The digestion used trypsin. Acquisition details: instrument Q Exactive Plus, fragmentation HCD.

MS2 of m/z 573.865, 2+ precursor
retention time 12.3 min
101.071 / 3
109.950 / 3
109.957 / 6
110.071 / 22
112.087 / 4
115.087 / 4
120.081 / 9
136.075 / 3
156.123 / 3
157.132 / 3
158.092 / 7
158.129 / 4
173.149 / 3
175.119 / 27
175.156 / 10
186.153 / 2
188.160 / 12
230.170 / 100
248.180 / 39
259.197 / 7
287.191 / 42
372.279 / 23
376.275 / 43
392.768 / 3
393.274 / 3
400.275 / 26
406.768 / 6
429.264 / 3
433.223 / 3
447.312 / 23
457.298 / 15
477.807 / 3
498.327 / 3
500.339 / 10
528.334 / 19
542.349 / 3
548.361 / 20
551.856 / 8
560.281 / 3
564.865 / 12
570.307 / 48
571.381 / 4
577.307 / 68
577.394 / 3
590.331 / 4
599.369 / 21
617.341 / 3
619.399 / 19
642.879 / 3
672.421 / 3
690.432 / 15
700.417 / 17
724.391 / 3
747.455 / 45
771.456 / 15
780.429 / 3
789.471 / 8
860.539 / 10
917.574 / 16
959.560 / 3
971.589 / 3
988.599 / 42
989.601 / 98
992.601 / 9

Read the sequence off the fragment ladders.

The precursor ion (m/z 573.865, charge 2+) has a neutral mass of 1145.715 Da.

The y ions, taken from the C-terminus, build up from water plus a proton (19.018):
y1 376.275: +357.257 = K(+229.16)
y2 447.312: +71.037 = A
y3 548.361: +101.049 = T
y4 619.399: +71.038 = A
y5 690.432: +71.033 = A
y6 747.455: +57.023 = G
y7 860.539: +113.084 = L/I
Mass difference, last y ion to MH+: 286.18 = G with the terminal +229.16

Here is the b series, read from the N-terminus and starting from a proton (1.007):
b1 287.191: +286.184 = G with the terminal +229.16
b2 400.275: +113.084 = L/I
b3 457.298: +57.023 = G
b4 528.334: +71.036 = A
b5 599.369: +71.035 = A
b6 700.417: +101.048 = T
b7 771.456: +71.039 = A
Mass difference, last b ion to MH+ minus H2O: 357.26 = K(+229.16)

The matching sequence is [+229.1629]-GIGAATAK[+229.1629], which has a calculated mass of 1145.717 Da. The steps do not tell L from I, so the letters chosen there are not shown by the ladders.

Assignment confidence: very high
Annotated peaks: y1 +K[+229.1629] = 376.275, y2 +A = 447.312, y3 +T = 548.361, y4 +A = 619.399, y5 +A = 690.432, y6 +G = 747.455, y7 +I = 860.539, b1 +[+229.1629]-G = 287.191, b2 +I = 400.275, b3 +G = 457.298, b4 +A = 528.334, b5 +A = 599.369, b6 +T = 700.417, b7 +A = 771.456, y5-H2O = 672.421, a1 = 259.197, a2 = 372.279, a4 = 500.339, prec-H2O 2+ = 564.865, intact tag = 230.170